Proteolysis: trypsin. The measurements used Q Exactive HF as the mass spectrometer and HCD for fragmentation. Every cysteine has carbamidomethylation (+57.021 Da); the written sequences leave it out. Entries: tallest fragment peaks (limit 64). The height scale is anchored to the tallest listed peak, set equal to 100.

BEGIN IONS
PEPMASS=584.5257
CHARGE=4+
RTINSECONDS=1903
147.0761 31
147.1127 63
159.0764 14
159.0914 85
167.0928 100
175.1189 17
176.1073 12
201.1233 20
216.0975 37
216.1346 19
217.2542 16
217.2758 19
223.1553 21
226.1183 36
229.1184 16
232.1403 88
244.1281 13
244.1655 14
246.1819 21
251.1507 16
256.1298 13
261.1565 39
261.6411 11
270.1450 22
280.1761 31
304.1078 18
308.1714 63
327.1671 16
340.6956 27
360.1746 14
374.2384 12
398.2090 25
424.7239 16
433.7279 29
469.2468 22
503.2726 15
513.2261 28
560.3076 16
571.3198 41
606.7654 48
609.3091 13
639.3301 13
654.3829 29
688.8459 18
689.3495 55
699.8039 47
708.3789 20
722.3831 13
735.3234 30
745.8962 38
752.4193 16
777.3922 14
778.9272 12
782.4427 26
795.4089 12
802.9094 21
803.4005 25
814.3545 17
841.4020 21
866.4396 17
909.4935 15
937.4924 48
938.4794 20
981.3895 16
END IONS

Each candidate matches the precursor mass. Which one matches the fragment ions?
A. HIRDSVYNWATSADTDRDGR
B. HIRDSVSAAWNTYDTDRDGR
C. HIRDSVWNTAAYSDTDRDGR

Answer: B

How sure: 99%
Fragment assignments: {"immonium W": 159.0914, "y1": 175.1189, "a2": 223.1553, "y2": 232.1403, "b2": 251.1507, "b4++": 261.6411, "y6++": 360.1746, "b7++": 398.2090, "b8-H2O++": 424.7239, "b8++": 433.7279, "b9++": 469.2468, "y4": 503.2726, "y10++": 606.7654, "b5": 609.3091, "y11++": 699.8039, "b6": 708.3789, "y12++": 735.3234, "b7-H2O": 777.3922, "b7": 795.4089, "y14++": 814.3545, "b8": 866.4396, "a9": 909.4935, "b9": 937.4924}